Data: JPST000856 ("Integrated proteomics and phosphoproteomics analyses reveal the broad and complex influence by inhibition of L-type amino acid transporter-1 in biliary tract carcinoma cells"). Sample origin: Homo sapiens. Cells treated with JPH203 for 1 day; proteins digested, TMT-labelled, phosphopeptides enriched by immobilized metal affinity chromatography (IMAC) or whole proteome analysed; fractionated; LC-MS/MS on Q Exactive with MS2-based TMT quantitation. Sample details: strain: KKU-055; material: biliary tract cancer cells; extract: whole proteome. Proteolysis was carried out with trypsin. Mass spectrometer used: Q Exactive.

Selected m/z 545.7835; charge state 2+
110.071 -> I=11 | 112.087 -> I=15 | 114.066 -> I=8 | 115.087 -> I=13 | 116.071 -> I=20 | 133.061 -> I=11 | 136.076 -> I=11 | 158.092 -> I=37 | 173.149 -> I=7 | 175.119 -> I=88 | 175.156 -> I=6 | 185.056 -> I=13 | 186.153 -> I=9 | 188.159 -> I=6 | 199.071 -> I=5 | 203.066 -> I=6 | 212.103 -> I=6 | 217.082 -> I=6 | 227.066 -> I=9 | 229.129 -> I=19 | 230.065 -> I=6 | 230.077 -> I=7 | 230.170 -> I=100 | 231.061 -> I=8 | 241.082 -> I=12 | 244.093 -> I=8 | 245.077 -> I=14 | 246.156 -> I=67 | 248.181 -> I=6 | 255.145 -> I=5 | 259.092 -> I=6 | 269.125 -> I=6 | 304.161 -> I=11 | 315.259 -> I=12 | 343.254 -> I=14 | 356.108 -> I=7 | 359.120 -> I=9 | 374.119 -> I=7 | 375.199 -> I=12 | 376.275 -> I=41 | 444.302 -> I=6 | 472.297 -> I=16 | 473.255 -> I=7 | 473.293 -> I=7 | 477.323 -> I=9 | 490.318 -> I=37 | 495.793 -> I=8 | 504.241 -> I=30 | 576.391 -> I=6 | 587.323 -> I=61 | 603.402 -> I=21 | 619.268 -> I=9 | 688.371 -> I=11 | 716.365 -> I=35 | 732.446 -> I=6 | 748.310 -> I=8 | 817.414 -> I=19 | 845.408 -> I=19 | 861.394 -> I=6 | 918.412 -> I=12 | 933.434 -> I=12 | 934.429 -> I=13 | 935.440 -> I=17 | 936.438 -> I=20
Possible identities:
* [TMT6plex]-LEDEEAR, 0.99
Modifications: a TMT 6/10/11-plex tag on the N-terminus
Chemical formula: C42[13C]4H76N11[15N]O18
Calculated mass: 1089.5505 Da
Intensity explained: 60%
Bonds covered: 6 of 6
Protein: tRNA (guanosine(18)-2'-O)-methyltransferase TARBP1 (TARBP1, Q13395)
Residues: 43-49
Protein's organism: Homo sapiens
Order not shown by the fragments: none
Fragment ions: 175.119 is y(1), 246.156 is y(2), 375.199 is y(3), 504.241 is y(4), 619.268 is y(5), 748.310 is y(6), 343.254 is b(1), 472.297 is b(2), 587.323 is b(3), 716.365 is b(4), 845.408 is b(5), 158.092 is y(1)-NH3, 229.129 is y(2)-NH3, 315.259 is a(1), 444.302 is a(2), 688.371 is a(4), 817.414 is a(5), 217.082 is internal ED-CO, 227.066 is internal ED-H2O, 241.082 is internal EE-H2O, 245.077 is internal ED, 259.092 is internal EE, 356.108 is internal EDE-H2O, 374.119 is internal EDE, 112.087 is Imm-R-NH3, 230.170 is whole tag